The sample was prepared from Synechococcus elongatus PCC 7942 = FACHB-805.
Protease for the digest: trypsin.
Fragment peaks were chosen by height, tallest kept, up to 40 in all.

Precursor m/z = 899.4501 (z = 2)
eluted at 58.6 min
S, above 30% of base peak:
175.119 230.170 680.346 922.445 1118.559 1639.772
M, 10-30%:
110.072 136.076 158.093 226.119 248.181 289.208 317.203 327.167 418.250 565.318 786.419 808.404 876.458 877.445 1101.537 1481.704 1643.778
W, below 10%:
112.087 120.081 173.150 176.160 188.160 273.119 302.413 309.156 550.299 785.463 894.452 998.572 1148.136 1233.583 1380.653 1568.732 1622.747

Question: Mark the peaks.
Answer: {"y1": 175.119, "y4": 550.299, "y7": 876.458, "y9": 1118.559, "y10": 1233.583, "y11": 1380.653, "y12": 1481.704, "b1": 317.203, "b2": 418.250, "b3": 565.318, "b4": 680.346, "b5": 808.404, "b6": 922.445, "y1-17": 158.093, "y2-17": 273.119, "y9-17": 1101.537, "a1": 289.208, "a6": 894.452, "int PQ": 226.119, "int PQT-18": 309.156, "int PQT": 327.167, "immonium R-17": 112.087, "immonium F": 120.081, "whole tag": 230.170}

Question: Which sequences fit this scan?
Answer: [TMT6plex]-STFDQNPQTFLDR, probability 99%

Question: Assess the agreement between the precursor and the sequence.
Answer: From the calculated m/z, 899.4521, an error of -2.2 ppm follows.

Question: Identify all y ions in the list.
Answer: y1, y4, y7, y9, y10, y11 and y12.

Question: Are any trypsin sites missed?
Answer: It has none.